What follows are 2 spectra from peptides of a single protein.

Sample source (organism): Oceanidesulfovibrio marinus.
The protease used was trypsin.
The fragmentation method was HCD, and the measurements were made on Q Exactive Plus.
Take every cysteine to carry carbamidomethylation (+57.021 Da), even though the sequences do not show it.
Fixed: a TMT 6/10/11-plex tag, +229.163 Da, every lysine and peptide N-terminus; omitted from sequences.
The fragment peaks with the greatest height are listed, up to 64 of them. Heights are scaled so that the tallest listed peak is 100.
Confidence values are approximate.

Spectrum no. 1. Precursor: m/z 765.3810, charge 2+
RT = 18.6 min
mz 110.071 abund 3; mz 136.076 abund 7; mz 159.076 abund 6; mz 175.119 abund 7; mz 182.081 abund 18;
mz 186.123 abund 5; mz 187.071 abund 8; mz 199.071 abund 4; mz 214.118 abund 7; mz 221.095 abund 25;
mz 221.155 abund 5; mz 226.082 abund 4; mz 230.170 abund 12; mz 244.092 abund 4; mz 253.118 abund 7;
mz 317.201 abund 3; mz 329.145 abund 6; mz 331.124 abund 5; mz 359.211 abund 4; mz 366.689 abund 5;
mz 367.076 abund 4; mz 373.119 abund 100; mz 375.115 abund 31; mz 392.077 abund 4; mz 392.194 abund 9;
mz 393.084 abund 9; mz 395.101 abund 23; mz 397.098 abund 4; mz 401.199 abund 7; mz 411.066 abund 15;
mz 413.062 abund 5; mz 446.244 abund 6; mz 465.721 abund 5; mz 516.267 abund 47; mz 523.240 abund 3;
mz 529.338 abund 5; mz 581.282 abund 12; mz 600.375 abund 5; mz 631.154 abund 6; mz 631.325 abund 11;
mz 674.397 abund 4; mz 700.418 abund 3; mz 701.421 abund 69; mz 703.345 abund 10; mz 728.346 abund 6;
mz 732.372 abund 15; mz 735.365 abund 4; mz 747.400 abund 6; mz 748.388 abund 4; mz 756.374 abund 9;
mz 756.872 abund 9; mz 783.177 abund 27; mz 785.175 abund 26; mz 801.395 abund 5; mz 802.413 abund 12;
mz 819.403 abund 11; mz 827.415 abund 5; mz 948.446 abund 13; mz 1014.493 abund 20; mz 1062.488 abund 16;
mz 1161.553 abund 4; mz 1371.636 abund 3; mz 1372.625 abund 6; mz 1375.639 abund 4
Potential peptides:
1. SEGAEVPDHFGR	99%
Matched peaks: y4+ at 516.267, b8+ at 1014.493, b6+ at 802.413, tag ion at 230.170, b5+ at 703.345, p-NH3++ at 756.872, p-H2O++ at 756.374, y1+ at 175.119, b2+ at 446.244, y6+ at 728.346, y7+ at 827.415, b1+ at 317.201, H immonium at 110.071

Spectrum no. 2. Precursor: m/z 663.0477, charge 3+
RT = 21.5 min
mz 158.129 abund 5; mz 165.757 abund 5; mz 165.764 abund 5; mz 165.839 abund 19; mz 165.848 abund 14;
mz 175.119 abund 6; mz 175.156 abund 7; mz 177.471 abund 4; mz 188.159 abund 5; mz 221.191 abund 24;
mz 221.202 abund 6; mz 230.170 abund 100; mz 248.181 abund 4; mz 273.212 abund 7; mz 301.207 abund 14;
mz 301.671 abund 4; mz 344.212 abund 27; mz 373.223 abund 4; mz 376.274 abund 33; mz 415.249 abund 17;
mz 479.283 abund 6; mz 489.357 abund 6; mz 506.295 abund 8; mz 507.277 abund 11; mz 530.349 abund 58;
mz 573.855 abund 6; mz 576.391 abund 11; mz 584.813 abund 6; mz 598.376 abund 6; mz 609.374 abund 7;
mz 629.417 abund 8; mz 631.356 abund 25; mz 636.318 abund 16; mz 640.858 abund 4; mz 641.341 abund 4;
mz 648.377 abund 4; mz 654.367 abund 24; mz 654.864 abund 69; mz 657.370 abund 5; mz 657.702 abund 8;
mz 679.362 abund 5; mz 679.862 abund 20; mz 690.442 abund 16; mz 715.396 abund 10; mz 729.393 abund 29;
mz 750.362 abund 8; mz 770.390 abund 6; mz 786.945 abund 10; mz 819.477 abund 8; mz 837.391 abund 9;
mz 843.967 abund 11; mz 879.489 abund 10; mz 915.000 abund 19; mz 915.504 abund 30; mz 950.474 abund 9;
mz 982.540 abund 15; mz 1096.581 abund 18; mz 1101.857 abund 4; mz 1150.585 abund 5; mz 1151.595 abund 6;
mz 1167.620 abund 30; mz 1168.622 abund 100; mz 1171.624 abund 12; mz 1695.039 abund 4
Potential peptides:
1. ANPEEACKVPGK	99%
Matched peaks: tag ion at 230.170, y3+ at 530.349, y1+ at 376.274, b9++ at 729.393, b8++ at 679.862, b2+ at 415.249, b1+ at 301.207, y11++ at 843.967, y10++ at 786.945, y4+ at 629.417, p-NH3+++ iso1 at 657.702, y7++ at 609.374, a1+ at 273.212, y6++ at 573.855, b5+ at 770.390, p-NH3+++ at 657.370, b4+ at 641.341

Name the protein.
sulfate adenylyltransferase (sat, A0A6P1ZKR7).

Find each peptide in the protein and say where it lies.
ANPEEACKVPGK (327-338), SEGAEVPDHFGR (385-396).

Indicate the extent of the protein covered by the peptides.
Coverage 6% (24/428 residues).